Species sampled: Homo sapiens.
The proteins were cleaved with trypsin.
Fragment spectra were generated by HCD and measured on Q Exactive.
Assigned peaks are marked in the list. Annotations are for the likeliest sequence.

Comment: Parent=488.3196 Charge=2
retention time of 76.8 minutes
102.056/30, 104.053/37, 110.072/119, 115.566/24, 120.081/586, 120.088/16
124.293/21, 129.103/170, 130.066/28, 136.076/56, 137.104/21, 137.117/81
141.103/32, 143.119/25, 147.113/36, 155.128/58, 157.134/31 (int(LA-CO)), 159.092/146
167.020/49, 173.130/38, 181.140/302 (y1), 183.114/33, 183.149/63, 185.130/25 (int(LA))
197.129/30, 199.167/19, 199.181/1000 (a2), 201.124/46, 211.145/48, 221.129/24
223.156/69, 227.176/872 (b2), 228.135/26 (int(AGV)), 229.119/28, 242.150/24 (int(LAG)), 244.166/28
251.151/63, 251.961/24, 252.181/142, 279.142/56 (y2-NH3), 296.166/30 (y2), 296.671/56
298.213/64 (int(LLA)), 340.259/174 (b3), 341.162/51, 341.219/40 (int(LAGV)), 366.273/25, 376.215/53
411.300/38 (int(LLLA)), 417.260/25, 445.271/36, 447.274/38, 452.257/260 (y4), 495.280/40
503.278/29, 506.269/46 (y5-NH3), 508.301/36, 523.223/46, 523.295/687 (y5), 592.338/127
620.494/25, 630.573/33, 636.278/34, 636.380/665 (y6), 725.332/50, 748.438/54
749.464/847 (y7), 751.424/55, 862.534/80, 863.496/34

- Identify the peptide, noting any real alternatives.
  1. LLLLAGVDR[Label:13C(6)] - 99%

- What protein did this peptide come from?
  Protein phosphatase methylesterase 1 (PPME1, Q9Y570), residues 317 to 325.